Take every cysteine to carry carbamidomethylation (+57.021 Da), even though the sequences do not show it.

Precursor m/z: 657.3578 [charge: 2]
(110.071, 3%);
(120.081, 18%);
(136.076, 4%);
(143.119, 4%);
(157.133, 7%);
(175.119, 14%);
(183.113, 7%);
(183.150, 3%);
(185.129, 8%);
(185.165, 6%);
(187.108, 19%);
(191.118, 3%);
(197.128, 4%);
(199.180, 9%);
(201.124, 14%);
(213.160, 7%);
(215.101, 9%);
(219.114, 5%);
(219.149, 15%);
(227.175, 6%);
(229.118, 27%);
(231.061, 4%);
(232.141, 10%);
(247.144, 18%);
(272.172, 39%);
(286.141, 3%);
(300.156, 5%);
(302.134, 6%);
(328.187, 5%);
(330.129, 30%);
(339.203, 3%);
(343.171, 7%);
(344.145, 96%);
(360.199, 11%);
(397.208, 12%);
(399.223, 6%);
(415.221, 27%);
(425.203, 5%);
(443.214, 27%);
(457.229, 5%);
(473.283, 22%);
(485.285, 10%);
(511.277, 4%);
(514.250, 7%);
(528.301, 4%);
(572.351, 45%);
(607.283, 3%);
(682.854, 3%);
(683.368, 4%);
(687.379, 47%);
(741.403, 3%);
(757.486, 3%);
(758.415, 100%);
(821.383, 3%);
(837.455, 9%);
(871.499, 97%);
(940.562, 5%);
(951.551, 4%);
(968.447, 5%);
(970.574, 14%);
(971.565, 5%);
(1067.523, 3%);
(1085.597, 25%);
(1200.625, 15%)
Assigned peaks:
internal-LA-28 157.133
internal-LA 185.129
internal-VL-28 185.165
internal-DV-28 187.108
a2 201.124
internal-VL 213.160
internal-DV 215.101
b2 229.118
internal-DD 231.061
y2 232.141
internal-ADV 286.141
internal-LAD 300.156
internal-DVL 328.187
internal-DDV 330.129
y3-17 343.171
b3 344.145
y3 360.199
internal-DVLA 399.223
a4 415.221
b4-18 425.203
b4 443.214
y4 473.283
y5 572.351
y6 687.379
y7 758.415
y8 871.499
y9 970.574
y10 1085.597
y11 1200.625
First choice: IDDVLADVIQRG
Match probability: 99%
Alternative assignments: none found
Modified residues: none
Chemical formula: C56H96N16O20
Calculated mass: 1312.6987 Da
Precursor error: +1.8 ppm
Bonds covered: 10 of 11
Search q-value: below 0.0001
Measured neutral mass: 1312.701 Da
Stretches of unproven order: R11-G12

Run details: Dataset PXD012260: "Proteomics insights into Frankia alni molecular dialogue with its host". Derived from Frankia alni ACN14a. Experimental condition: strain: ACN14a. Enzyme used for proteolysis: trypsin. The mass spectrometer was Q Exactive.